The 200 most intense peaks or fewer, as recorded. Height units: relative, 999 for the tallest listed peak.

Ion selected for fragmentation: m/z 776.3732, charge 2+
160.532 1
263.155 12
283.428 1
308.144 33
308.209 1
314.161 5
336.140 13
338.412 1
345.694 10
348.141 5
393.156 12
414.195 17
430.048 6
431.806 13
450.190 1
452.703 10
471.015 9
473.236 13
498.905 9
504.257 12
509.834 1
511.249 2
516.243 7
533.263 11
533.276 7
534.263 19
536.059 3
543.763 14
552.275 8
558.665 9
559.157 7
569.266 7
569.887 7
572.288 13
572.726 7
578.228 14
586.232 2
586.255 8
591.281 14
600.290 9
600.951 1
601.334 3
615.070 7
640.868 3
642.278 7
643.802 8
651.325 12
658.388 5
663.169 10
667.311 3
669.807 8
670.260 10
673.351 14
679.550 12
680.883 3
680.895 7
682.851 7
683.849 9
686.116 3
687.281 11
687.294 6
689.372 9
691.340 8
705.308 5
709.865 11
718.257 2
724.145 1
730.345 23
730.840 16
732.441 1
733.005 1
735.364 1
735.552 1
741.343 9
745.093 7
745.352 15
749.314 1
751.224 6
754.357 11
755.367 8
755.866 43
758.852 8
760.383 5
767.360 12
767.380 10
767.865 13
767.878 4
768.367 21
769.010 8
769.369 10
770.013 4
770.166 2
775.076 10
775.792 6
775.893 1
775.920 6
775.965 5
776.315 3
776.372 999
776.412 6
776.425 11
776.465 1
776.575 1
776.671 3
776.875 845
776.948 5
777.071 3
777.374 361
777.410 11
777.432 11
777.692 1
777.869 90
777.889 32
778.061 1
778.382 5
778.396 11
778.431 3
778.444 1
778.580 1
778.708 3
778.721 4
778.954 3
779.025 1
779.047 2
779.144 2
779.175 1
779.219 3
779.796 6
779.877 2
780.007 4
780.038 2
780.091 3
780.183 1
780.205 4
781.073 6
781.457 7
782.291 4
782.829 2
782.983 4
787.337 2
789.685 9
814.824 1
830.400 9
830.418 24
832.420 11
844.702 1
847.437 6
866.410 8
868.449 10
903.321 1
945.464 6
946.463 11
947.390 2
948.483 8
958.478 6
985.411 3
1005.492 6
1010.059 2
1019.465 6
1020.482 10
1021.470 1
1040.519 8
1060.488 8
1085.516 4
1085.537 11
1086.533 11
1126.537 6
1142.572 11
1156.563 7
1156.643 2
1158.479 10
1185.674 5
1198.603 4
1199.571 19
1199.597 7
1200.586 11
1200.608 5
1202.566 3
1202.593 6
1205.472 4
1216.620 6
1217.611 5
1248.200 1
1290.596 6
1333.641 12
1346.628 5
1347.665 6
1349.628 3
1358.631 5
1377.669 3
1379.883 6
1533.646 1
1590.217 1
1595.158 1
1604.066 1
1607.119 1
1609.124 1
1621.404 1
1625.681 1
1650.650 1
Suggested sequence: [+57.0215]-MFGGPGTASRPSSSR (70%)
Neutral mass: 1550.732 Da
Peaks accounted for: 533.263 y5, 689.372 y6, 847.437 y8, 948.483 y9, 1005.492 y10, 1216.620 y13, 336.140 b2, 393.156 b3, 705.308 b7, 1019.465 b10, 1290.596 b13, 516.243 y5-NH3, 830.418 y8-NH3, 1085.537 y11-NH3, 1142.572 y12-NH3, 1198.603 y13-H2O, 1199.571 y13-NH3, 600.290 y13-NH3++, 1346.628 y14-NH3, 586.255 b6-H2O, 687.294 b7-H2O, 308.144 a2, 767.360 parent-H2O++, 767.865 parent-NH3++, 776.372 parent++, 414.195 internal PGTAS, 768.367 parent-NH3++ 13C, 1086.533 y11-NH3 13C

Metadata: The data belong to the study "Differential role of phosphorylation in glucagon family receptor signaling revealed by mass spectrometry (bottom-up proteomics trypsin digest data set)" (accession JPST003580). The sample was taken from Homo sapiens. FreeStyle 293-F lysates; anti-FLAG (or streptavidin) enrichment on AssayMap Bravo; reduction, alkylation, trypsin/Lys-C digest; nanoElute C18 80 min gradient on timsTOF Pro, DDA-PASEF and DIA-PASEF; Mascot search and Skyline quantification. The sample: strain: FreeStyle 293-F; material: cells; treatment: glucagon (1-29); dose: 1 µM; time: 10 min. The protease here was trypsin.